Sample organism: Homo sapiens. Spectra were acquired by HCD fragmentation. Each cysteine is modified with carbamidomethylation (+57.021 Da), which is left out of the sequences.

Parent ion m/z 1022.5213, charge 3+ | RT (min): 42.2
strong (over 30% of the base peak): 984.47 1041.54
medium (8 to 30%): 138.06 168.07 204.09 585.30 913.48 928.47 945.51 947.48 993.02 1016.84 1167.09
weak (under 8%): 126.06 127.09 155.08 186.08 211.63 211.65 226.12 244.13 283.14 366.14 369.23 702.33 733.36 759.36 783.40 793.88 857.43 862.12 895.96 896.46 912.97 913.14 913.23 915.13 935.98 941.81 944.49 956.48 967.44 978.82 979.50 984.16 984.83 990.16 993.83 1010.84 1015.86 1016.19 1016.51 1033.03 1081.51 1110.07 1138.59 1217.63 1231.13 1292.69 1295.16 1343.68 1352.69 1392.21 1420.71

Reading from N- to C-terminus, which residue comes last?
Proline, written P.

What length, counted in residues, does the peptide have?
30 amino acid residues.

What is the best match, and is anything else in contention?
PQGPPQQGGHPPPPQGRPQGPPQQGGHPRP
Assignment confidence: very high, 99%
Other possibilities: none

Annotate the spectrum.
127.09 [int GP-CO] | 155.08 [int GP] | 226.12 [b2] | 283.14 [b3] | 369.23 [y3] | 733.36 [b7] | 783.40 [y15^2] | 857.43 [b17^2] | 895.96 [y17^2] | 896.46 [y17^2 isotope] | 928.47 [y27^3] | 935.98 [y18-NH3^2] | 944.49 [y18^2] | 947.48 [y28^3] | 956.48 [y9-NH3] | 967.44 [b10-NH3] | 984.47 [b10] | 990.16 [y29^3] | 993.02 [y19^2] | 1016.51 [precursor-H2O^3] | 1016.84 [precursor-NH3^3] | 1033.03 [y20-NH3^2] | 1041.54 [y20^2] | 1081.51 [b11] | 1110.07 [y21^2] | 1138.59 [y22^2] | 1167.09 [y23^2] | 1231.13 [y24^2] | 1295.16 [y25^2] | 1343.68 [y26^2] | 1352.69 [y13] | 1392.21 [y27^2] | 1420.71 [y28^2]